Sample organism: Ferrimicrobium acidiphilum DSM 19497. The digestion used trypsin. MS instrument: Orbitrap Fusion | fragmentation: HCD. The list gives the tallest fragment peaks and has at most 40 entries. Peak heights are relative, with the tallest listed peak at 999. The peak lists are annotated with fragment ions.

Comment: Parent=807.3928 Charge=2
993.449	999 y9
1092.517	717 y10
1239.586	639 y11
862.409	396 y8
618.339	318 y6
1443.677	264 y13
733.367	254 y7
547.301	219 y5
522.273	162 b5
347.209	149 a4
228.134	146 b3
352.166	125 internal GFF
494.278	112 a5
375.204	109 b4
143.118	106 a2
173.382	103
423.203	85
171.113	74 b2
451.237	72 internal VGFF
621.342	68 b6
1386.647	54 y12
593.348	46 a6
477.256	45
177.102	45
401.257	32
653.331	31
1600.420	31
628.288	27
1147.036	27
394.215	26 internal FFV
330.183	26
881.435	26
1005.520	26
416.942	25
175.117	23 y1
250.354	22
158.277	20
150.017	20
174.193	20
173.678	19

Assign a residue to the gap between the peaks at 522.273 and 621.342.
A residue mass of 99.068, that of valine (V), matches the observed gap of 99.069.

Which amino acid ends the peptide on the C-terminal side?
Arginine, i.e. R.

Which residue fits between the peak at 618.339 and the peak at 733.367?
A residue mass of 115.027, that of aspartate (D), matches the observed gap of 115.028.

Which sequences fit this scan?
AVGFFVMEDAPFGAR
Confidence in the match: 99%